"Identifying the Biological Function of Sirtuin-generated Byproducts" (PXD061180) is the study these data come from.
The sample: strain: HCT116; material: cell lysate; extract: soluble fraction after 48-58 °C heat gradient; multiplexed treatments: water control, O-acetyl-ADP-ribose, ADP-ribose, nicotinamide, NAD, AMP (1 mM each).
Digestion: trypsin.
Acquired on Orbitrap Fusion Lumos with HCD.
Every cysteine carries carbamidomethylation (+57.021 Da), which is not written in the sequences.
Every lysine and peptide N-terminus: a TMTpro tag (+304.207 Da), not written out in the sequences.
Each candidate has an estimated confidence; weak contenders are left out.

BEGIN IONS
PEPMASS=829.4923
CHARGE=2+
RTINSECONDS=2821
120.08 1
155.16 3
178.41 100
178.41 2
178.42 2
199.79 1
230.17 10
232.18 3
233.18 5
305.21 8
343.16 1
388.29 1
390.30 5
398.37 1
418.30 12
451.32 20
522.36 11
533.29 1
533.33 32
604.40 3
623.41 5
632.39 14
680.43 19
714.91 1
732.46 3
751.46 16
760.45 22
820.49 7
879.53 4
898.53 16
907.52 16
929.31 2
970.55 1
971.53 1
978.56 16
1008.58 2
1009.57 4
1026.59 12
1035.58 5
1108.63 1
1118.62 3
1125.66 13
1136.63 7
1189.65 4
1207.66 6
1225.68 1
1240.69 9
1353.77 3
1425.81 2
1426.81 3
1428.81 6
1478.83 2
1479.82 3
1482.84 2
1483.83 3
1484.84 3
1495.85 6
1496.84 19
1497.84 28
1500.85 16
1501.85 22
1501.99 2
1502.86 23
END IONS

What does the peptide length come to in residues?
Its length is 10 residues.

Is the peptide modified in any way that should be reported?
Negative.

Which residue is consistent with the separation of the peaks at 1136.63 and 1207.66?
The spacing comes out at 71.03. That corresponds to alanine (A), residue mass 71.04.

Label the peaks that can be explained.
451.32 (y1 +K), 522.36 (y2 +A), 623.41 (y3 +T), 680.43 (y4 +G), 751.46 (y5 +A), 898.53 (y6 +F), 1026.59 (y7 +Q), 1125.66 (y8 +V), 1240.69 (y9 +D), 418.30 (b1 +L), 533.33 (b2 +D), 632.39 (b3 +V), 760.45 (b4 +Q), 907.52 (b5 +F), 978.56 (b6 +A), 1035.58 (b7 +G), 1136.63 (b8 +T), 1207.66 (b9 +A), 1008.58 (y7-H2O), 1009.57 (y7-NH3), 1108.63 (y8-NH3), 1118.62 (b8-H2O), 1189.65 (b9-H2O), 390.30 (a1), 604.40 (a3), 732.46 (a4), 879.53 (a5), 820.49 (parent-H2O++), 343.16 (DVQ internal), 120.08 (imm F), 305.21 (cleaved tag)

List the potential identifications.
LDVQFAGTAK
Probability: 99%

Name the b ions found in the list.
b1, b2, b3, b4, b5, b6, b7, b8 and b9.

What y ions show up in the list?
y1, y2, y3, y4, y5, y6, y7, y8 and y9.

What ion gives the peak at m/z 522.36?
You are looking at y2 at m/z 522.36, which corresponds to the last 2 residues (AK), charge 1+.